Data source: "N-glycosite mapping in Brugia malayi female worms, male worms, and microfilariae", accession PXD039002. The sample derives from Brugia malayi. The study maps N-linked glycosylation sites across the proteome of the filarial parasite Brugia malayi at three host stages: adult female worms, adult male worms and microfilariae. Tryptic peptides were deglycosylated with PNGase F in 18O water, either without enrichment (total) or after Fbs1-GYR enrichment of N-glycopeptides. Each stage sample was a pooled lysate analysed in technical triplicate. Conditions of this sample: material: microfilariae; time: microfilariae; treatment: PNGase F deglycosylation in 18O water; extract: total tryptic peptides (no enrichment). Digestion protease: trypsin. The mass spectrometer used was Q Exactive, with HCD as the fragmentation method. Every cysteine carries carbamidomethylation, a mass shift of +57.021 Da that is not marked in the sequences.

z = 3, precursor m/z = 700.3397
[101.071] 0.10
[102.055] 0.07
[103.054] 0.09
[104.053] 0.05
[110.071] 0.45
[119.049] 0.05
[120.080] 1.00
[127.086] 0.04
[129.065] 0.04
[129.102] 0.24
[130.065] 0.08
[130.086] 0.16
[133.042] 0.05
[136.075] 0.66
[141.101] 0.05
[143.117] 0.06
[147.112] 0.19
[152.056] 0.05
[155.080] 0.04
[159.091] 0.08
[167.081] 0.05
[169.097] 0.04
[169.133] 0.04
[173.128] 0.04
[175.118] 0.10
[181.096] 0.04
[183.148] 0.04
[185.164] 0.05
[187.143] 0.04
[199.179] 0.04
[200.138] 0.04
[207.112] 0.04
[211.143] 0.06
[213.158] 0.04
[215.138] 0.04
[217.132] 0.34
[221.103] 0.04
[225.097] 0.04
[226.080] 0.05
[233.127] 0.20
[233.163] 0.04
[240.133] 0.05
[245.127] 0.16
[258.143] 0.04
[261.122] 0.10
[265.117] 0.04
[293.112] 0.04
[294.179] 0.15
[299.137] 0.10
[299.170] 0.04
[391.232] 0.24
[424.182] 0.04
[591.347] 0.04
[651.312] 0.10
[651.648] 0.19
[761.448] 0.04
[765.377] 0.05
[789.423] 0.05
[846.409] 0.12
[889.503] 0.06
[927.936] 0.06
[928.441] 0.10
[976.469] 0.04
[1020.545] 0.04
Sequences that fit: {"FPYYENQHMQAVSLPFK": "99%"}
Modifications: none | Elemental formula: C99H139N23O26S | Monoisotopic mass: 2097.9982 Da | Bonds covered: 10 of 16 | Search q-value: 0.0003 | Measured neutral mass: 2097.997 Da
Fragment ions:
  147.112 y1 +K
  294.179 y2 +F
  391.232 y3 +P
  591.347 y5 +SL
  761.448 y7 +AV
  889.503 y8 +Q
  1020.545 y9 +M
  846.409 y14^2
  927.936 y15^2 +Y
  976.469 y16^2 +P
  651.312 y16^3
  245.127 b2 +FP
  129.102 y1-H2O
  130.086 y1-NH3
  217.132 a2
  183.148 int. LP-CO
  211.143 int. LP
  233.127 int. PY-CO
  240.133 int. AVS-H2O
  258.143 int. AVS
  261.122 int. PY
  265.117 int. YE-CO
  293.112 int. YE
  299.170 int. QAV
  424.182 int. PYY
  101.071 imm(Q)
  102.055 imm(E)
  104.053 imm(M)
  110.071 imm(H)
  120.080 imm(F)
  136.075 imm(Y)
  651.648 y16^3 M+1
  928.441 y15^2 M+1